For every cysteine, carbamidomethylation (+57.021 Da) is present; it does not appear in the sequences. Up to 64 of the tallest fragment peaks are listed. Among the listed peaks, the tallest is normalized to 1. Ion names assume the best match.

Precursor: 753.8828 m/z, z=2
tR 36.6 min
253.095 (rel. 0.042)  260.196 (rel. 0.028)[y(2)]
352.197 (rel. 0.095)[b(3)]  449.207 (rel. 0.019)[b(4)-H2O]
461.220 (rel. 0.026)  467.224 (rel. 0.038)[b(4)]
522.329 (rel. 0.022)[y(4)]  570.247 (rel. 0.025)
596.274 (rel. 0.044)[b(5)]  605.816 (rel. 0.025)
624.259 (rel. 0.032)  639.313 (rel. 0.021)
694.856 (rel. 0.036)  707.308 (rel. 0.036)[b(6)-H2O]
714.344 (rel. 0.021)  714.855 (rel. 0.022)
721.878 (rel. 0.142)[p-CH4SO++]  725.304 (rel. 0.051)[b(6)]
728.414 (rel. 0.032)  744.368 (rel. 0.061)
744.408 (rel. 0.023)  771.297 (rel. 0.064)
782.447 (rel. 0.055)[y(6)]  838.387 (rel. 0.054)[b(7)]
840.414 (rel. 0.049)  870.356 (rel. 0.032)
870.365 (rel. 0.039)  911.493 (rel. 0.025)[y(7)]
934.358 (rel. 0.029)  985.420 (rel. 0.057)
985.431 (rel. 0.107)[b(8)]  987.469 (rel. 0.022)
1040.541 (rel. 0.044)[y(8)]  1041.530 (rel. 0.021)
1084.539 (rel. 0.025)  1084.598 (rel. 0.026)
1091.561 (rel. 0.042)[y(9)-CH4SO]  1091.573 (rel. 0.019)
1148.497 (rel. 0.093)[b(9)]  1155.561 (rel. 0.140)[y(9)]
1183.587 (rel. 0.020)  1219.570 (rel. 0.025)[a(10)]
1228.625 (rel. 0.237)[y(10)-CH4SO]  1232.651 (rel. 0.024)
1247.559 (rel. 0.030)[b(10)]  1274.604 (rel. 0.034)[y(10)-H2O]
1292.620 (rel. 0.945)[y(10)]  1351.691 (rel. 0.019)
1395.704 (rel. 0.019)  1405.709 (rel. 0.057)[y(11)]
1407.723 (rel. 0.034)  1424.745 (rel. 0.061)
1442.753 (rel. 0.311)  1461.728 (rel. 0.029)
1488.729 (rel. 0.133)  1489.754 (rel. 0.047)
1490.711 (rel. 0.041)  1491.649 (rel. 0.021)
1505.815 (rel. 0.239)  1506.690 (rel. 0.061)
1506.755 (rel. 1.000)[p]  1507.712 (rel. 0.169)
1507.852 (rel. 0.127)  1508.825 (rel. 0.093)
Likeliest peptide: TLHDEELM(+15.99)YVLK, almost certain, 99%
Bonds covered: 10 of 11
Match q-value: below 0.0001
Species: Chryseobacterium nematophagum

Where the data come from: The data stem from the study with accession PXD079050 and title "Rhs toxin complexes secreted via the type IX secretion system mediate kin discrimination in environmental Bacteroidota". Biological source: Chryseobacterium nematophagum. Sample details: material: culture supernatant (secreted proteins); time: overnight culture; extract: TCA precipitation. Protein digestion was performed with trypsin. Mass spectrometer used: timsTOF HT.